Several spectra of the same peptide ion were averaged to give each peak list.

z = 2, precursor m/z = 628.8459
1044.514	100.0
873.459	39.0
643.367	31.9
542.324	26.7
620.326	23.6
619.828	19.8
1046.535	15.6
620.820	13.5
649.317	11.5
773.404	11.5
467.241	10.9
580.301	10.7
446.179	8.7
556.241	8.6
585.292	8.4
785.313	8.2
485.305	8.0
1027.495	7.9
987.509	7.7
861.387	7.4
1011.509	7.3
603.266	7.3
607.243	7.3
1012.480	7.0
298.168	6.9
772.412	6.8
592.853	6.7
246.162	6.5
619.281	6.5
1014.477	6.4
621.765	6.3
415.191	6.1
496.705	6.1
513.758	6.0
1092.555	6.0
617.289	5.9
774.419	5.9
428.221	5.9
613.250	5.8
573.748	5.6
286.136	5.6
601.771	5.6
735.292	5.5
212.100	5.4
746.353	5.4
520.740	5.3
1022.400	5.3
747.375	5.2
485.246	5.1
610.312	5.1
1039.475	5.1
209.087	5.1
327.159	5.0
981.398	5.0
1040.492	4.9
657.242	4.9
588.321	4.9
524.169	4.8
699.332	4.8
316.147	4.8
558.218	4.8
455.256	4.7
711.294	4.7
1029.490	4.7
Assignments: 485.305 (y(5)); 542.324 (y(6)); 643.367 (y(7)); 772.412 (y(8)); 873.459 (y(9)); 987.509 (y(10)); 1044.514 (y(11)); 1011.509 (b(11)); 428.221 (y(9)-18^2); 485.246 (y(10)-18^2); 1027.495 (y(11)-17); 513.758 (y(11)-18^2); 467.241 (b(5)-18); 1092.555 (b(12)-18); 619.828 (parent-18^2); 620.326 (parent-17^2); 327.159 (internal-TGPA); 446.179 (internal-NTET); 620.820 (parent-17^2 isotope)
First choice: VIGNTETGPAAVK - 99%
PTMs: none; Calculated mass: 1255.6772 Da; Residues whose order the peaks leave open: V1-I2, P9-A11, V12-K13

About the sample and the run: The sample was obtained from Zea mays. Fragmentation | CID.